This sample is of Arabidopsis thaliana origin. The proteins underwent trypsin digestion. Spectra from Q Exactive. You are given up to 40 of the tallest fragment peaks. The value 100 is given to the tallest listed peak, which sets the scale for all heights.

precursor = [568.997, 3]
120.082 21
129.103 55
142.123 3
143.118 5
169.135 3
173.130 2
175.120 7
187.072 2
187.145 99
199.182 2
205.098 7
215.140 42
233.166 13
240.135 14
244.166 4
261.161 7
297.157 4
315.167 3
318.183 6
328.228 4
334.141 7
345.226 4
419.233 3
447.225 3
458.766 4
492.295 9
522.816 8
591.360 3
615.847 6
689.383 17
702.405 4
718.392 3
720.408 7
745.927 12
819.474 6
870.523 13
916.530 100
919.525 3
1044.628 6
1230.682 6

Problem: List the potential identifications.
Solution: TLLFGEKPVT(fo)VFGIR (fairly high, 90%)

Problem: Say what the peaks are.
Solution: 175.12 = y1; 345.23 = y3; 492.30 = y4; 591.36 = y5; 720.41 = y6; 819.47 = y7; 916.53 = y8; 458.77 = y8++; 1044.63 = y9; 522.82 = y9++; 1230.68 = y11; 615.85 = y11++; 689.38 = y12++; 745.93 = y13++; 215.14 = b2; 328.23 = b3; 702.41 = y6-H2O; 187.15 = a2; 187.07 = int GE; 205.10 = int FG; 233.17 = int LF-CO; 261.16 = int LF; 297.16 = int GEK-H2O; 315.17 = int GEK; 318.18 = int LFG; 334.14 = int FGE; 447.23 = int LFGE; 120.08 = imm(F)

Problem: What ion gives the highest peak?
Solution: For m/z 916.530, the assignment is y8: the last 8 residues (PVTVFGIR), charge 1+.

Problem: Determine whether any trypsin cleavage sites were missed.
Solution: The peptide contains none.

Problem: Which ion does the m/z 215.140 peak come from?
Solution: The peak at m/z 215.140 is assigned to b2, which represents the first 2 residues (TL), charge 1+.